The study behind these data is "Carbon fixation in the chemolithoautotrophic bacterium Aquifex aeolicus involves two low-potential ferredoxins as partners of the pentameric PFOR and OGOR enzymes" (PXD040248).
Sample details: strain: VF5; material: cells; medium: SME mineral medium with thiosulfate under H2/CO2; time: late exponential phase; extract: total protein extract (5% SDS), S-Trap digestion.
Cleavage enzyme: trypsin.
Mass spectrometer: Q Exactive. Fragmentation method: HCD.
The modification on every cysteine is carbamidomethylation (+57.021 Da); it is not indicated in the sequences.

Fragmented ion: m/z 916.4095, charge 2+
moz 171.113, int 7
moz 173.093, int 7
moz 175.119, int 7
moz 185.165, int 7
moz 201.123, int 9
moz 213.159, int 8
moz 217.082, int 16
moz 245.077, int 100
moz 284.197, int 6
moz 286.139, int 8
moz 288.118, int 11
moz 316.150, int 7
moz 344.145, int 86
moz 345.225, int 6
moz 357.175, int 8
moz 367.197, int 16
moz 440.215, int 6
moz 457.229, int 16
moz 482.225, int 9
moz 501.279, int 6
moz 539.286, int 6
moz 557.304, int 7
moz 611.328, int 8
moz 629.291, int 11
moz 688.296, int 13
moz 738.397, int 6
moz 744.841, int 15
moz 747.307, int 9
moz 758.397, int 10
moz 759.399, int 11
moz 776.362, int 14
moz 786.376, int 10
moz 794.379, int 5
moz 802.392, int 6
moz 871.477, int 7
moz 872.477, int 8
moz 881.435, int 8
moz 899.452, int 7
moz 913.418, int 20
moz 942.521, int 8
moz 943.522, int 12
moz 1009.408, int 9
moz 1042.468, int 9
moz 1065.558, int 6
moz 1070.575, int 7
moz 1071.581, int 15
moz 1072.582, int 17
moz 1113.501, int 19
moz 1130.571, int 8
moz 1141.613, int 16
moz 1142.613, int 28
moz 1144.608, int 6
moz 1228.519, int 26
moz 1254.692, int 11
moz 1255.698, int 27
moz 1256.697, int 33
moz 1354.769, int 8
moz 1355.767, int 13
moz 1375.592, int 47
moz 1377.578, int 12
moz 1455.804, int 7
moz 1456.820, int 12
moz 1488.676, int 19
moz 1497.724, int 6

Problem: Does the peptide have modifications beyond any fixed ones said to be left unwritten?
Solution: Nope.

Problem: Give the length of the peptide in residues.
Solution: Its length is 15 residues.

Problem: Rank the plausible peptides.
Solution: DEVIFDAEHFFDGYK
How sure: 99%

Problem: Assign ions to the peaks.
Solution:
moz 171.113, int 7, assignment ?
moz 173.093, int 7, assignment ?
moz 175.119, int 7, assignment ?
moz 185.165, int 7, assignment int(VI-CO)
moz 201.123, int 9, assignment ?
moz 213.159, int 8, assignment int(VI)
moz 217.082, int 16, assignment a2
moz 245.077, int 100, assignment b2
moz 284.197, int 6, assignment ?
moz 286.139, int 8, assignment ?
moz 288.118, int 11, assignment ?
moz 316.150, int 7, assignment a3
moz 344.145, int 86, assignment b3
moz 345.225, int 6, assignment ?
moz 357.175, int 8, assignment ?
moz 367.197, int 16, assignment y3
moz 440.215, int 6, assignment ?
moz 457.229, int 16, assignment b4
moz 482.225, int 9, assignment y4
moz 501.279, int 6, assignment ?
moz 539.286, int 6, assignment ?
moz 557.304, int 7, assignment ?
moz 611.328, int 8, assignment ?
moz 629.291, int 11, assignment y5
moz 688.296, int 13, assignment y11++
moz 738.397, int 6, assignment ?
moz 744.841, int 15, assignment y12++
moz 747.307, int 9, assignment ?
moz 758.397, int 10, assignment ?
moz 759.399, int 11, assignment ?
moz 776.362, int 14, assignment y6
moz 786.376, int 10, assignment ?
moz 794.379, int 5, assignment y13++
moz 802.392, int 6, assignment ?
moz 871.477, int 7, assignment ?
moz 872.477, int 8, assignment ?
moz 881.435, int 8, assignment ?
moz 899.452, int 7, assignment ?
moz 913.418, int 20, assignment y7
moz 942.521, int 8, assignment ?
moz 943.522, int 12, assignment ?
moz 1009.408, int 9, assignment ?
moz 1042.468, int 9, assignment y8
moz 1065.558, int 6, assignment ?
moz 1070.575, int 7, assignment ?
moz 1071.581, int 15, assignment ?
moz 1072.582, int 17, assignment ?
moz 1113.501, int 19, assignment y9
moz 1130.571, int 8, assignment ?
moz 1141.613, int 16, assignment ?
moz 1142.613, int 28, assignment ?
moz 1144.608, int 6, assignment ?
moz 1228.519, int 26, assignment y10
moz 1254.692, int 11, assignment ?
moz 1255.698, int 27, assignment ?
moz 1256.697, int 33, assignment ?
moz 1354.769, int 8, assignment ?
moz 1355.767, int 13, assignment ?
moz 1375.592, int 47, assignment y11
moz 1377.578, int 12, assignment ?
moz 1455.804, int 7, assignment ?
moz 1456.820, int 12, assignment ?
moz 1488.676, int 19, assignment y12
moz 1497.724, int 6, assignment ?

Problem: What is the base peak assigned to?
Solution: The peak at m/z 245.077 is assigned to b2, which represents the first 2 residues (DE), charge 1+.

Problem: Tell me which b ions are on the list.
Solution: b2, b3 and b4.

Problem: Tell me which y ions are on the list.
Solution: y3, y4, y5, y6, y7, y8, y9, y10, y11, y12 and y13.